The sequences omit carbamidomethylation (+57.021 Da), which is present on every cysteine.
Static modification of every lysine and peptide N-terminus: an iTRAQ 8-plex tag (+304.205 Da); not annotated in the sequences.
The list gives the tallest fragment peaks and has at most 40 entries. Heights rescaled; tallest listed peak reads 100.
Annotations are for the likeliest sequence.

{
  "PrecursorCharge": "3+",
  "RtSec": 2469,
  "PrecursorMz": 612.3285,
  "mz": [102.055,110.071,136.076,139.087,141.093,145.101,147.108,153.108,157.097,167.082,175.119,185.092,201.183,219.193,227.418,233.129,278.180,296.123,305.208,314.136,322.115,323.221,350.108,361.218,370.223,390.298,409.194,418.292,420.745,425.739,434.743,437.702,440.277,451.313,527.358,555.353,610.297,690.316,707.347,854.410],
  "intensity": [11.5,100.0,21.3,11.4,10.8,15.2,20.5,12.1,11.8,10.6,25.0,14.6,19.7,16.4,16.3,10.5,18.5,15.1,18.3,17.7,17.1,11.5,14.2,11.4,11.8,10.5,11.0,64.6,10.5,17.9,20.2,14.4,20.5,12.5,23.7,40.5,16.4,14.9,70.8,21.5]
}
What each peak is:
175.119 y1 +R
610.297 y5
707.347 y6 +P
854.410 y7 +F
418.292 b1 +L
555.353 b2 +H
278.180 b2(2+)
370.223 b4(2+) +PS
434.743 b5(2+) +E
690.316 y6-NH3
361.218 b4-H2O(2+)
425.739 b5-H2O(2+)
390.298 a1
527.358 a2
157.097 internal PS-CO
167.082 internal PS-H2O
185.092 internal PS
296.123 internal PSE-H2O
314.136 internal PSE
102.055 Imm-E
110.071 Imm-H
136.076 Imm-Y
Sequence: LHPSELFPYGQSR (confident)
Mods: only the fixed ones; Formula: C77[13C]7H127N22[15N]O23; Backbone bonds with an ion: 8 of 12; Measured neutral mass: 1833.964 Da; Peptide ends: one end was not made by the enzyme; Residues the ladder does not order: P3-S4, Y9-S12

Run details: Organism of origin: Capra hircus. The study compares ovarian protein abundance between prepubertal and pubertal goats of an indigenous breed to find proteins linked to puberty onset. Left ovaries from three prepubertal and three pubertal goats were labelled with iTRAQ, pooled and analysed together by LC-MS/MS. Conditions of this sample: strain: Anhui white goat; material: ovary; itraq mix: prepubertal and pubertal ovaries. Enzyme: trypsin. Source instrument: Q Exactive HF.